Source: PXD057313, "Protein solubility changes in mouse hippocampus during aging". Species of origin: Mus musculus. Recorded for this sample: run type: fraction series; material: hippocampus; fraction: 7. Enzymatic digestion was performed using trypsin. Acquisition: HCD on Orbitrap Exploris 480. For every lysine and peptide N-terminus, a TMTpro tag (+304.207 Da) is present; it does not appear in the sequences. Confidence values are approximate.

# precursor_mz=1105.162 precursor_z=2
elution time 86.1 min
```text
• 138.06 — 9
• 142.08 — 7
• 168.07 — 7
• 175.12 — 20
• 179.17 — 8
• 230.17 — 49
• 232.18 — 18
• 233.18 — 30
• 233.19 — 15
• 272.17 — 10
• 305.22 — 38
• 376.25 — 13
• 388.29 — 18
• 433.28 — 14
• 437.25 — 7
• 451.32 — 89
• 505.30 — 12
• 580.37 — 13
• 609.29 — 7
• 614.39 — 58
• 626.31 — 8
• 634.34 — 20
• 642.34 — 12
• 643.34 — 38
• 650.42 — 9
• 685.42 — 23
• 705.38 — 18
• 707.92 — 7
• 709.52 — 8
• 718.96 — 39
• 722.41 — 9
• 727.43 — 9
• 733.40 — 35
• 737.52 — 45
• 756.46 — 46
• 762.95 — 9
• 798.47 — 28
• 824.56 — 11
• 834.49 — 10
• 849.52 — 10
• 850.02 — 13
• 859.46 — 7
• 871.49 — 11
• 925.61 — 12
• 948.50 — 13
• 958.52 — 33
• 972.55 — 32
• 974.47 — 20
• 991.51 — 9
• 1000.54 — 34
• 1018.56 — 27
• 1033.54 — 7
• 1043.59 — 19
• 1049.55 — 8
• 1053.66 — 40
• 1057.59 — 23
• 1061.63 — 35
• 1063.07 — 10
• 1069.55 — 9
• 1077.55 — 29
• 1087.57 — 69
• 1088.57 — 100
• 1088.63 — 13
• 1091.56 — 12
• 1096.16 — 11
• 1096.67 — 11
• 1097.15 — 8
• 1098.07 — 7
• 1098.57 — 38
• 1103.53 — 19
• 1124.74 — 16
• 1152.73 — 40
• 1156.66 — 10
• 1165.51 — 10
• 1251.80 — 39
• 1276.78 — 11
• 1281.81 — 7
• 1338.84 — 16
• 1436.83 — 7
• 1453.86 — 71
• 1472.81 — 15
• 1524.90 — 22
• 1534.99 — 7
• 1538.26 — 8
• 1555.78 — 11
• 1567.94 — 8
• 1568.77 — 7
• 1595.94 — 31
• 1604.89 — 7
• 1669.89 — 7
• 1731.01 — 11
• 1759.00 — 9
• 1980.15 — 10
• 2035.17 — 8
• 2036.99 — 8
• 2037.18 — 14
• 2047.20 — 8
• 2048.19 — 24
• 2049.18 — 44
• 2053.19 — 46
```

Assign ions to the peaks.
y1+ 451.32; b8+ 1453.86; y2+ 614.39; y4+ 756.46; b1+ 737.52; b4+ 1053.66; b5+ 1152.73; b6+ 1251.80; intact tag 305.22; y6+ 958.52; b10+ 1595.94; b10++ 798.47; y7+ 1057.59; y3+ 685.42; b9+ 1524.90; b7+ 1338.84; a5+ 1124.74; y11+ 1472.81; b3+ 925.61; precursor-H2O++ 1096.16; y5+ 871.49; b2+ 824.56; a11+ 1731.01; y8+ 1156.66; b9++ 762.95; b8++ 727.43; b11+ 1759.00; a10+ 1567.94; a1+ 709.52; b8-NH3+ 1436.83

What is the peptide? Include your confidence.
- KSTQVVSDAAYK: 0.99

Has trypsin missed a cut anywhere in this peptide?
1; cleavage was missed after K1.

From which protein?
LIM zinc-binding domain-containing Nebulette (Nebl, Q9DC07), residues 148 to 159.